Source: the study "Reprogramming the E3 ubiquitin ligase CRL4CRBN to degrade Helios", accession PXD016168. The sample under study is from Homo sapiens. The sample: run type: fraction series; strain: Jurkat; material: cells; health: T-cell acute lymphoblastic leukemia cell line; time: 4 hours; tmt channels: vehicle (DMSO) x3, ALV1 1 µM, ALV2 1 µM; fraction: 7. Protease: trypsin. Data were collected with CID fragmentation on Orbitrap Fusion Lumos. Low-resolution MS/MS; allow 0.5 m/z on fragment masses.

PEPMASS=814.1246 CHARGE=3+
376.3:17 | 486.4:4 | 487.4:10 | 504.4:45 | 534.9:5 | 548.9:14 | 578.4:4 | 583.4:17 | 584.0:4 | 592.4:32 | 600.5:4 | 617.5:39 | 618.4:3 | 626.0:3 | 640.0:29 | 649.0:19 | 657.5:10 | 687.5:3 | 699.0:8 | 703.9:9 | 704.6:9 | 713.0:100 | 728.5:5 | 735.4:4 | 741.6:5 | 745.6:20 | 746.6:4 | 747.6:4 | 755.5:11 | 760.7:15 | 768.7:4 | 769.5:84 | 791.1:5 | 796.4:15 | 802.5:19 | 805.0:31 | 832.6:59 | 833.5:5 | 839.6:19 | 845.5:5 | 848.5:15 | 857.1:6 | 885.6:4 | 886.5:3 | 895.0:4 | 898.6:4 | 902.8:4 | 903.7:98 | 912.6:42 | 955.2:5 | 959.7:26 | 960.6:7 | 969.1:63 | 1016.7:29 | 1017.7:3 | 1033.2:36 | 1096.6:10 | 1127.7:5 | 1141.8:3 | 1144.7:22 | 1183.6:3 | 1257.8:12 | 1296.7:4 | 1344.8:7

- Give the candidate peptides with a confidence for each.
  #1 [+229.1629]-EQLSSANHSLQLASQIQK[+229.1629] - confident, 99%

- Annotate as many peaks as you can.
  y1 at 376.3, y2-H2O at 486.4, b2 at 487.4, y2 at 504.4, b8^2 at 548.9, b3-NH3 or b9-H2O^2 at 583.4, b9^2 at 592.4, y3 at 617.5, y3 iso1 at 618.4, b10-H2O^2 at 640.0, b10^2 at 649.0, b4 at 687.5, b11-H2O^2 at 703.9, b11^2 at 713.0, y4-NH3 at 728.5, y11^2 at 741.6, y4 at 745.6, y4 iso1 at 746.6, b12-H2O^2 at 760.7, b12^2 at 769.5, b13^2 at 805.0, y5 at 832.6, y5 iso1 at 833.5, b14-H2O^2 at 839.6, b6 at 845.5, b14^2 at 848.5, y6-H2O at 885.6, y6 at 903.7, b15^2 at 912.6, b7 at 959.7, b7 iso1 at 960.6, b16^2 at 969.1, y7 at 1016.7, y7 iso1 at 1017.7, b17^2 at 1033.2, b8 at 1096.6, y8-NH3 at 1127.7, y8 at 1144.7, b9 at 1183.6, y9 at 1257.8, b10 at 1296.7, y10 at 1344.8

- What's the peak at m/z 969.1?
  m/z 969.1 represents b16^2, namely the first 16 residues (EQLSSANHSLQLASQI), charge 2+.

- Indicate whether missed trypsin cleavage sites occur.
  None present.

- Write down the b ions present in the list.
  b2, b4, b6, b7, b8, b9, b10, b11, b12, b13, b14, b15, b16 and b17.

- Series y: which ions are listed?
  y1, y2, y3, y4, y5, y6, y7, y8, y9, y10 and y11.